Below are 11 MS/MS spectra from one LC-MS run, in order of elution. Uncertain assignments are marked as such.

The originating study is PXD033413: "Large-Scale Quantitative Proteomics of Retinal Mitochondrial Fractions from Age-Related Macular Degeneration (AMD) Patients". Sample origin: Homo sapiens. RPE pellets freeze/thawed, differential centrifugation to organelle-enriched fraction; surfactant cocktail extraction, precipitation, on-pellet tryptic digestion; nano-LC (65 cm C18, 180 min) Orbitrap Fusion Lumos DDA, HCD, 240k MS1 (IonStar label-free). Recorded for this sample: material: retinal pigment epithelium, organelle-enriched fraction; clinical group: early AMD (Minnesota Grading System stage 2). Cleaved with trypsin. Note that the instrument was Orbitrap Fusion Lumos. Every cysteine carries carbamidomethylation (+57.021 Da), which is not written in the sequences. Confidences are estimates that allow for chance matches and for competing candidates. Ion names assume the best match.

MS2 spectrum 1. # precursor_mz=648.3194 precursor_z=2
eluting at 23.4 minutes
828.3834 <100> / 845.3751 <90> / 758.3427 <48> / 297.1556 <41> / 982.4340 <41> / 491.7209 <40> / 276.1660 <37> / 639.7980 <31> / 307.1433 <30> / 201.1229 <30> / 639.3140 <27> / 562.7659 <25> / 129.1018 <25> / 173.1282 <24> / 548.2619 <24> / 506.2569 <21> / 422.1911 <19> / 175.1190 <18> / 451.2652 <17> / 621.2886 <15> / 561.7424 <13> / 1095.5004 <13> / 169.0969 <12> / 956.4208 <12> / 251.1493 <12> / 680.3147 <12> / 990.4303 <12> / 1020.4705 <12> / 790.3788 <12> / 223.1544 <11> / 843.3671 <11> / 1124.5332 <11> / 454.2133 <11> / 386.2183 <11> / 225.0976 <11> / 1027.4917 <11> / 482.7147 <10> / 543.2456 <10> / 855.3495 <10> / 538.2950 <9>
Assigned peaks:
173.1282	a2
175.1190	y1
201.1229	b2
223.1544	internal LH-CO
225.0976	internal HS
251.1493	internal LH
276.1660	y2
451.2652	b4
482.7147	y8-H2O++
491.7209	y8++
506.2569	y4
538.2950	b5
548.2619	y9++
621.2886	y5
639.3140	p-H2O++
758.3427	y6
790.3788	b7
845.3751	y7
982.4340	y8
1020.4705	b9
Best candidate: SLLHSHDTETR (99%)
Error: -1.8 ppm
Intensity explained: 55%
Stretches of unproven order: S1-L2, T8-E9

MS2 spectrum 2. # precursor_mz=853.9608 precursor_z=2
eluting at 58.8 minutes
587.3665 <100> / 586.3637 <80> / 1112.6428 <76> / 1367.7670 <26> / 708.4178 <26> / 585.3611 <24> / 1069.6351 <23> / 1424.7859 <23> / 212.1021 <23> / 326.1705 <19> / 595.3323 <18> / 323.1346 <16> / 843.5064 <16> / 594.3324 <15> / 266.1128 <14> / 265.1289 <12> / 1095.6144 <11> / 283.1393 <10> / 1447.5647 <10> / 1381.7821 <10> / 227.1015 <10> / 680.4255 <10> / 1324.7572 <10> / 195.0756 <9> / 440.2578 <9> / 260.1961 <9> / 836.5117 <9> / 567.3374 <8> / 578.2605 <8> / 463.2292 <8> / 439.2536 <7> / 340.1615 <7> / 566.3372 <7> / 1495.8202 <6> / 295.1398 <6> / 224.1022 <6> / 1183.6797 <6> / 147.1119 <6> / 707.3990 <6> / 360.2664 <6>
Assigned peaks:
195.0756	b2-NH3
212.1021	b2
265.1289	b3-H2O
266.1128	b3-NH3
283.1393	b3
323.1346	b4-NH3
340.1615	b4
578.2605	b7-NH3
843.5064	y7
1095.6144	y10-NH3
1112.6428	y10
1183.6797	y11
1367.7670	y13
1424.7859	y14
1495.8202	y15
Best candidate: NPAGPSAPATPR[Deamidated]TSLLR (40%)

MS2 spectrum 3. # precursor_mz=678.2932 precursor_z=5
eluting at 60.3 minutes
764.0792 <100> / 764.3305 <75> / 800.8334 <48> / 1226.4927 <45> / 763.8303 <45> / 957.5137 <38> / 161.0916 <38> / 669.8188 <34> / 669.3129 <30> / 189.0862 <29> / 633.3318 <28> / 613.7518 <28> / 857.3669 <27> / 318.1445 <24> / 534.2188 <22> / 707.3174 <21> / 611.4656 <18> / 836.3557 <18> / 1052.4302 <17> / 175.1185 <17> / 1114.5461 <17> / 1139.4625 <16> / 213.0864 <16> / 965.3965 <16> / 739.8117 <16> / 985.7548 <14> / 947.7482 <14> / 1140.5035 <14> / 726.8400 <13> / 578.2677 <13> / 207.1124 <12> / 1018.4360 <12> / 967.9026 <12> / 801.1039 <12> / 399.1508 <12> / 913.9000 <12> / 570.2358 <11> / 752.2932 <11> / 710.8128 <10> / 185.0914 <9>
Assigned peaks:
161.0916	a2
175.1185	y1
189.0862	b2
318.1445	b3-H2O
399.1508	internal PDAD
570.2358	y9++
578.2677	y4
613.7518	y10++
707.3174	y5
726.8400	y12++
836.3557	y6
965.3965	y7
967.9026	y16++
985.7548	y25+++
1052.4302	y8
1139.4625	y9
1226.4927	y10
Best candidate: TSFPDADAFHHQVHDDDLLSSSEEECKDR (90%)
Error: -2.5 ppm
Intensity explained: 36%
Stretches of unproven order: T1-S2, F3-P4, D5-V13, H14-D17, C26-D28

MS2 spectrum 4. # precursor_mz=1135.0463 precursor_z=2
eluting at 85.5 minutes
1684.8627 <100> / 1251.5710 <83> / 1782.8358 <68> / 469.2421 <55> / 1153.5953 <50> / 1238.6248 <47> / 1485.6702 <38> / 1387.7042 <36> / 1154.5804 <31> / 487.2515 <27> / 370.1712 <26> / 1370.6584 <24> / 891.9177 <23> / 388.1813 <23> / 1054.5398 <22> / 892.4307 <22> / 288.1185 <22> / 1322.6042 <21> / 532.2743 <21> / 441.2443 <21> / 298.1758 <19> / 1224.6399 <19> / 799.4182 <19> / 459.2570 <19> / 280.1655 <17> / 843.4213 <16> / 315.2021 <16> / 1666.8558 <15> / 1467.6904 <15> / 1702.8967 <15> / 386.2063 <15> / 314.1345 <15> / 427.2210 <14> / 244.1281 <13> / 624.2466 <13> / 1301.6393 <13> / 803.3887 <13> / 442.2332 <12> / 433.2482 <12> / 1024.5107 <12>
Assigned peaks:
244.1281	b3
298.1758	y3-NH3
315.2021	y3
370.1712	b5-H2O
388.1813	b5
459.2570	a6
469.2421	b6-H2O
487.2515	b6
532.2743	internal PSIYA
891.9177	y16++
1153.5953	y11-H3PO4
1224.6399	y12-H3PO4
1251.5710	y11
1322.6042	y12
1387.7042	y13-H3PO4
1485.6702	y13
1684.8627	y16-H3PO4
1782.8358	y16
Best candidate: AATSGVPSIYAPSTYAHLS[Phospho]PAK (75%)

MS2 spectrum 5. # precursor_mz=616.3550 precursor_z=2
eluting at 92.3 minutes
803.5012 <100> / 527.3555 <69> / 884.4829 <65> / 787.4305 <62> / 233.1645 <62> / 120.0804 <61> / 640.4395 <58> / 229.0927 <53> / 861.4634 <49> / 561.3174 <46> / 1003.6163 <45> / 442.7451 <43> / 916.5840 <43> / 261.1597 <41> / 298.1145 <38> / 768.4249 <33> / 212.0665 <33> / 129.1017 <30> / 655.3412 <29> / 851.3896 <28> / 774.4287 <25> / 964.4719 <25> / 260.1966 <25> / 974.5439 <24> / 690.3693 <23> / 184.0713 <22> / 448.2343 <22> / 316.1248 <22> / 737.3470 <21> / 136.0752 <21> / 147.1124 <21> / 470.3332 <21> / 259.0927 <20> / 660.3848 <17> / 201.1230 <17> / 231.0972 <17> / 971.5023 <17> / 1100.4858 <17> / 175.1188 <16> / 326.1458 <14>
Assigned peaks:
129.1017	y1-H2O
136.0752	Imm-Y
147.1124	y1
212.0665	b2-NH3
229.0927	b2
260.1966	y2
298.1145	b3-H2O
316.1248	b3
470.3332	y4
527.3555	y5
640.4395	y6
803.5012	y7
916.5840	y8
1003.6163	y9
Best candidate: NNSLYLGPILK (99%)
Error: -1.4 ppm
Intensity explained: 41%
Stretches of unproven order: P8-I9

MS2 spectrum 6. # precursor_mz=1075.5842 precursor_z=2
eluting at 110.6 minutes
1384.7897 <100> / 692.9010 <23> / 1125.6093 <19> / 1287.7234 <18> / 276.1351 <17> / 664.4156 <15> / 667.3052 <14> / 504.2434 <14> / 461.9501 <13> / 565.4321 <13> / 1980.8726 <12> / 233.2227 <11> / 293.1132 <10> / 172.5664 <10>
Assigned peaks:
276.1351	b3
293.1132	internal YE
664.4156	y6
667.3052	b6
692.9010	y13++
1287.7234	y12
1384.7897	y13
Best candidate: GFAVYEVPPELVGQPAVHLK (90%)
Error: -1.5 ppm
Intensity explained: 68%
Stretches of unproven order: G1-A3, V4-E6, P9-Q14, P15-K20

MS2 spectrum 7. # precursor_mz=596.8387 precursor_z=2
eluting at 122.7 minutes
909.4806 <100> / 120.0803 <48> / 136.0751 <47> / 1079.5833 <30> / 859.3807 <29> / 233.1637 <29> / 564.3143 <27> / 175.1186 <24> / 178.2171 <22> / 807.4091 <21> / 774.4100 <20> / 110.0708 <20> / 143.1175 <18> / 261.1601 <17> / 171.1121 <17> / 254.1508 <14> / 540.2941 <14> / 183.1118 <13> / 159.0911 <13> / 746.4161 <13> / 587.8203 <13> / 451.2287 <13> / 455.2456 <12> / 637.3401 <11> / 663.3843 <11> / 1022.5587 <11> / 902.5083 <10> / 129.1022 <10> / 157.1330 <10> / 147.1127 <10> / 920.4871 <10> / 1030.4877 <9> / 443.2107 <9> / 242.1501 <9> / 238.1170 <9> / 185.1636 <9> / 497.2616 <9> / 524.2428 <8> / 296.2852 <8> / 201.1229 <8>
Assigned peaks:
120.0803	Imm-F
136.0751	Imm-Y
143.1175	a2
171.1121	b2
175.1186	y1
183.1118	internal T[Dehydrated]V
233.1637	internal LF-CO
261.1601	internal LF
451.2287	y3
455.2456	y7++
540.2941	y9++
564.3143	y4
663.3843	y5
746.4161	y6
909.4806	y7
1022.5587	y8
1079.5833	y9
Best candidate: LGIYT[Dehydrated]VLFER (90%)
Error: -2.0 ppm
Intensity explained: 60%
Stretches of unproven order: F8-E9

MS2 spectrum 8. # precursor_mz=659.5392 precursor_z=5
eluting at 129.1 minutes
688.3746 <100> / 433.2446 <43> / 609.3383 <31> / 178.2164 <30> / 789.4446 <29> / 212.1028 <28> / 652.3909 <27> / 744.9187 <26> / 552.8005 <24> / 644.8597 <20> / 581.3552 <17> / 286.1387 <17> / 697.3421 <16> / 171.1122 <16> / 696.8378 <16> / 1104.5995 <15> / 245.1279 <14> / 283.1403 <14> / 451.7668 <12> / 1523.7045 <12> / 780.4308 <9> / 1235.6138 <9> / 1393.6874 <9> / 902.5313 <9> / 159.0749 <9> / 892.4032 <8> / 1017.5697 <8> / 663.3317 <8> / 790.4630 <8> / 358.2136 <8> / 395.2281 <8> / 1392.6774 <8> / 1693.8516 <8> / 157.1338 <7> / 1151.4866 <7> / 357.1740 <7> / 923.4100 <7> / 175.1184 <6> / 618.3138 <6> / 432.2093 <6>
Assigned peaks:
159.0749	internal SA
171.1122	b2
175.1184	y1
212.1028	internal PN
283.1403	internal PNA
286.1387	b3
357.1740	b4
395.2281	y6++
451.7668	y7++
552.8005	y9++
581.3552	y4
609.3383	y10++
644.8597	y11++
652.3909	y5
688.3746	y12++
696.8378	b14++
697.3421	b14++ 13C
744.9187	y13++
780.4308	y14++
789.4446	y6
902.5313	y7
1017.5697	y8
1104.5995	y9
1392.6774	b14
1393.6874	b14 13C
1523.7045	b15
Best candidate: VADALTNAVAHVDDMPNALSALSDLHAHK[Formyl]LR (90%)
Error: -0.8 ppm
Intensity explained: 74%
Stretches of unproven order: V1-A2, L5-D14, P16-N17, H28-L30

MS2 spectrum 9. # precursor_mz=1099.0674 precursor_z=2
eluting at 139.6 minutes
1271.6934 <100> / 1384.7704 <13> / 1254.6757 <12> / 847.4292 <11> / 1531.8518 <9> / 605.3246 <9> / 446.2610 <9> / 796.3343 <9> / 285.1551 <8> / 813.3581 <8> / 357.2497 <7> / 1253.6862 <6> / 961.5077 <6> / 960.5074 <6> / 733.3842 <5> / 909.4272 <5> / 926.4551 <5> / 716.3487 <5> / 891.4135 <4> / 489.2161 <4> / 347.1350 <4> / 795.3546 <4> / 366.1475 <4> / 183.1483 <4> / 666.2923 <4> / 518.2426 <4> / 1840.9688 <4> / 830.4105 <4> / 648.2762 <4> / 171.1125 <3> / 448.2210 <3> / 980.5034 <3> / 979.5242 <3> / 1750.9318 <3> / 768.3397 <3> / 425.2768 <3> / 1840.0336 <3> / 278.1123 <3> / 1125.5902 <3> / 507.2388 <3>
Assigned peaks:
171.1125	b2
278.1123	internal NY
285.1551	b3
366.1475	internal SMF
425.2768	internal IPTL
448.2210	b4
605.3246	y6
648.2762	b6-H2O
666.2923	b6
716.3487	y7-NH3
733.3842	y7
795.3546	b7-H2O
796.3343	b7-NH3
813.3581	b7
830.4105	y8-NH3
847.4292	y8
909.4272	b8-NH3
926.4551	b8
960.5074	y9
961.5077	y9 13C
1253.6862	y12-H2O
1254.6757	y12-NH3
1271.6934	y12
1384.7704	y13
1531.8518	y14
Best candidate: GLNYSMFIPTLLNQGTTAQK (99%)
Error: -2.1 ppm
Intensity explained: 80%
Stretches of unproven order: G1-L2, S5-M6, P9-L11, G15-K20

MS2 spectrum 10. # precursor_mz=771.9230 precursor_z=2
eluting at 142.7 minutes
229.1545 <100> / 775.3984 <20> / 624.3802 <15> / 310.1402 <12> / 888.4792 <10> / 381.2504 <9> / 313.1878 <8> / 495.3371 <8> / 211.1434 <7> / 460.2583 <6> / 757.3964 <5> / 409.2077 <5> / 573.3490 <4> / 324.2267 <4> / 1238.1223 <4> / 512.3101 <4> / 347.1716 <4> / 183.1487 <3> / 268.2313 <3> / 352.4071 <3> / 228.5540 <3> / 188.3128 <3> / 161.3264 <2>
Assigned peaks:
211.1434	y2-H2O
229.1545	y2
313.1878	b3
347.1716	internal AQF
460.2583	b4
573.3490	b5
757.3964	b7-H2O
775.3984	b7
888.4792	b8
Best candidate: IAQFLSDIPETVPL (90%)
Error: -1.7 ppm
Intensity explained: 68%
Stretches of unproven order: I1-Q3, S6-D7, P9-V12, P13-L14

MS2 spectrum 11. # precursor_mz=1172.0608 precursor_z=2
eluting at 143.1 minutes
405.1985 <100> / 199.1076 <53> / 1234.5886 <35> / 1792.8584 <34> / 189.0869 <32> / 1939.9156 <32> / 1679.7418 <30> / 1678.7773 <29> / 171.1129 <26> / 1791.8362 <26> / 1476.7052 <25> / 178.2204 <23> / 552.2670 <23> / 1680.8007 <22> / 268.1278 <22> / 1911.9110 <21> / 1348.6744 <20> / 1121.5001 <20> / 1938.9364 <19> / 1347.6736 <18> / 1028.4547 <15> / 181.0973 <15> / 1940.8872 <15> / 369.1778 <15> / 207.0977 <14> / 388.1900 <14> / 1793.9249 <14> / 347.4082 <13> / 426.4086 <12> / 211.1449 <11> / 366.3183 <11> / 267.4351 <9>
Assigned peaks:
171.1129	internal PT-CO
181.0973	internal PT-H2O
189.0869	y2-H2O
199.1076	internal PT
207.0977	y2
405.1985	y4
552.2670	y5
1121.5001	b9
1234.5886	b10
1347.6736	b11
1348.6744	b11 13C
1476.7052	b12
1678.7773	b14
1938.9364	b16
Best candidate: LFDQFFGEHLLESDLFPTST (90%)
Error: -1.5 ppm
Intensity explained: 56%
Stretches of unproven order: L1-H9, S13-D14, P17-T18, S19-T20